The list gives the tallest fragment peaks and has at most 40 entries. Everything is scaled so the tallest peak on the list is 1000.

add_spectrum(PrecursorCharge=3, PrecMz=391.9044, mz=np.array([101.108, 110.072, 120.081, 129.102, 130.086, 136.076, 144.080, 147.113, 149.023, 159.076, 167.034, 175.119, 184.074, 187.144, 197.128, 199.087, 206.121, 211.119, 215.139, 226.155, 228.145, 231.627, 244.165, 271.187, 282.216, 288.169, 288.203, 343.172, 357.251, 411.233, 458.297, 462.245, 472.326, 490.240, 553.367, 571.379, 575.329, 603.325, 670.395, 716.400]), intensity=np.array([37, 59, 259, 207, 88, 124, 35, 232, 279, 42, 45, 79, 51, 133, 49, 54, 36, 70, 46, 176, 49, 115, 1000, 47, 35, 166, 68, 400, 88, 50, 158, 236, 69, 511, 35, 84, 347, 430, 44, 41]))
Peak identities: 147.113 [y1 +K], 244.165 [y2 +P], 357.251 [y3 +L], 458.297 [y4 +T], 571.379 [y5 +L], 228.145 [b2 +AR], 343.172 [b3 +D], 490.240 [b4 +F], 603.325 [b5 +L], 129.102 [y1-H2O], 130.086 [y1-NH3], 226.155 [y2-H2O], 553.367 [y5-H2O], 211.119 [b2-NH3], 462.245 [a4], 575.329 [a5], 187.144 [LT-CO internal], 197.128 [LT-H2O internal], 215.139 [LT internal], 101.108 [Imm-K], 120.081 [Imm-F]
Interpretation: ARDFLLTLPK
Conf.: high, 99%
PTMs: none
Formula: C55H92N14O14
Bond coverage: 8 of 9
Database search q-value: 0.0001
Measured neutral mass: 1172.691 Da

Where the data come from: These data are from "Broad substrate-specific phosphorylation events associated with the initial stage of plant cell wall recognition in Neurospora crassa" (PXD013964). Organism(s): Neurospora crassa. Enzymatic digestion was performed using trypsin. MS/MS acquired on Q Exactive.